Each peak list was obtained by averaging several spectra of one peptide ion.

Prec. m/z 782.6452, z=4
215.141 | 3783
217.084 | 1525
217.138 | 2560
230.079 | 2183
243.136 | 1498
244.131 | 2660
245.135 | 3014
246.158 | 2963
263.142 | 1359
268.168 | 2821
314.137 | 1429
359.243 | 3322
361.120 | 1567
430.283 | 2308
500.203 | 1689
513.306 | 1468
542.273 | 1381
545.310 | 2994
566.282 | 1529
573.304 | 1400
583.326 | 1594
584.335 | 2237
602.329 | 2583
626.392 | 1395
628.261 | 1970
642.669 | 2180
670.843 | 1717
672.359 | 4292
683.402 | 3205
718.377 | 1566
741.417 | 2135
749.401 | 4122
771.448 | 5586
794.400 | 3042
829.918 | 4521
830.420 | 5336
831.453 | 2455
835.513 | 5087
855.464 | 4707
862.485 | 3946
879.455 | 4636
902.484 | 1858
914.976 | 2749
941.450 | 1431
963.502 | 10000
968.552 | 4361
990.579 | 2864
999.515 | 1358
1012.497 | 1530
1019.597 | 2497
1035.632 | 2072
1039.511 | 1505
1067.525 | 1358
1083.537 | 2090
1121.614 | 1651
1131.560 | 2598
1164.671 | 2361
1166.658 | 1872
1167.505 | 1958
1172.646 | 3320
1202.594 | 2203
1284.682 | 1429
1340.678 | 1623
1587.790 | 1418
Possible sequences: {"VPYIAQVMNDAPAVASTDYMKLFAEQVR": "firm"}
Share of listed intensity explained: 42%; Backbone bonds with an ion: 14 of 27; Stretches of unproven order: V1-V7, N9-D10, S16-D18, A24-R28
Ions assigned:
268.168,internal-PAV
361.120,internal-MND
573.304,internal-PYIAQ
602.329,y_5
642.669,y_17(3+)
749.401,y_6
771.448,b_7
794.400,y_13(2+)
829.918,y_14(2+)
830.420,y_14(2+) isotope
862.485,y_7
879.455,y_15(2+)
902.484,b_8
914.976,y_16(2+)
963.502,y_17(2+)
990.579,y_8
999.515,b_9-NH3
1121.614,y_9
1131.560,b_10
1202.594,b_11
1284.682,y_10
1587.790,y_13

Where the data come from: Material from Escherichia coli was analysed. Method used for fragmentation: HCD.